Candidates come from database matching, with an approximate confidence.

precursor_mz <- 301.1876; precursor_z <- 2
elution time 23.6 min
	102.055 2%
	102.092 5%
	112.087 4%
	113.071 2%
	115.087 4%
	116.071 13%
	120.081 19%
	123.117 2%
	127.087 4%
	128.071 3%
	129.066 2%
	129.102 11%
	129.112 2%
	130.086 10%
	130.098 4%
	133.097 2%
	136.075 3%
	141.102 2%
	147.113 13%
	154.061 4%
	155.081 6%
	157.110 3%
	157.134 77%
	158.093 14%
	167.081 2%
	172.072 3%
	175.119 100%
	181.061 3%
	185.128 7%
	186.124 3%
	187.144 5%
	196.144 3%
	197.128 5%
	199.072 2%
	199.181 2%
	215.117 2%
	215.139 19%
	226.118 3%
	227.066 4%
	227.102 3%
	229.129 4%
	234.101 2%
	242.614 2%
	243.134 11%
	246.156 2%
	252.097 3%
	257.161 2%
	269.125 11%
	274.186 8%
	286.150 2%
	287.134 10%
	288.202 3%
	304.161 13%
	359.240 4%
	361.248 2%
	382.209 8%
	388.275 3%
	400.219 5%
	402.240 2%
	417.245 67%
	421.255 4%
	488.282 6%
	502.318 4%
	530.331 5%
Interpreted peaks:
  157.134 a2
  417.245 y5
  147.113 y1
  129.102 y1-H2O
  130.086 y1-NH3
  185.128 b2
  488.282 y6
  400.219 y5-NH3
  186.124 y2-H2O
Potential peptides:
1. IAGVGGK (0.75)
Neutral mass: 600.361 Da

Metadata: Organism of origin: Drosophila melanogaster. Recorded for this sample: extract: affinity pull-down. Proteins were proteolysed with trypsin. Setup: Q Exactive, HCD.